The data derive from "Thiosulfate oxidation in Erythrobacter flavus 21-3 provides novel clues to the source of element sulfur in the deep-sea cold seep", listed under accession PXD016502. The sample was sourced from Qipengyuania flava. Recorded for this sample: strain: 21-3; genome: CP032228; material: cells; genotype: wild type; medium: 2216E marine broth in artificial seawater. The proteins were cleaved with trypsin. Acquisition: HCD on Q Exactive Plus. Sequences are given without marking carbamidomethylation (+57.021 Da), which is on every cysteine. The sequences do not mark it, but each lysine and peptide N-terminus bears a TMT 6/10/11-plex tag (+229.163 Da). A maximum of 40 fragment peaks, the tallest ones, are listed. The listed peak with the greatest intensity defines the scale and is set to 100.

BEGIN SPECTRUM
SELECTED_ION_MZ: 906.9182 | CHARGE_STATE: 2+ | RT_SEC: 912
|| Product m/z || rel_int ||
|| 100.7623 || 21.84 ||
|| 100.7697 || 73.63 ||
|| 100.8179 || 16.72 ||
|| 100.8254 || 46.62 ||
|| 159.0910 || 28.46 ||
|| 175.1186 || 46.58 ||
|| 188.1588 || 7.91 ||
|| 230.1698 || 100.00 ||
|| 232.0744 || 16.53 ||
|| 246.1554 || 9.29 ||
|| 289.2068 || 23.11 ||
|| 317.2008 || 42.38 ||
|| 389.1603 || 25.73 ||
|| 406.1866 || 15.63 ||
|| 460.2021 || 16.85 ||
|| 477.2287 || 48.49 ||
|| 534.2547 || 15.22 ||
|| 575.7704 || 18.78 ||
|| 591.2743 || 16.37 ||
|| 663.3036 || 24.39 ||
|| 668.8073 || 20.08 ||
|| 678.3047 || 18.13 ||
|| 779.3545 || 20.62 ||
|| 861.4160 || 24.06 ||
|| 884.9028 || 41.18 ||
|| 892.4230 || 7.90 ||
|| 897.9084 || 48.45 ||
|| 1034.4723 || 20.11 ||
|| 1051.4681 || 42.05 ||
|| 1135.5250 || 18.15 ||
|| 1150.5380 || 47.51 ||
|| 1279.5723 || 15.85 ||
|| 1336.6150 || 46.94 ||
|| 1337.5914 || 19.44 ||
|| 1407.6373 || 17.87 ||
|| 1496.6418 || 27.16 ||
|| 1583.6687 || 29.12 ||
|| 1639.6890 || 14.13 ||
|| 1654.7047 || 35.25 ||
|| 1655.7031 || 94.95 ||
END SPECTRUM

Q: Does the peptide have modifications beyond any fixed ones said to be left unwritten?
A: No modification to report.

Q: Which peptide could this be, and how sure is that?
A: SCGGSTGTNVWACAR (confidence 0.99)

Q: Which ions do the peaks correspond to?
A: {"230.1698": "whole tag", "477.2287": "b2", "897.9084": "p-H2O++", "1150.5380": "b10", "1336.6150": "b11", "175.1186": "y1", "317.2008": "b1", "1051.4681": "b9", "159.0910": "imm. W", "1496.6418": "y14", "389.1603": "y3-NH3", "663.3036": "y5", "289.2068": "a1", "779.3545": "b6", "1034.4723": "y9", "668.8073": "y13++", "1135.5250": "y10", "678.3047": "b5", "1407.6373": "b12", "460.2021": "y4-NH3", "232.0744": "internal-AC", "591.2743": "b4", "1279.5723": "y12", "406.1866": "y3", "534.2547": "b3", "246.1554": "y2"}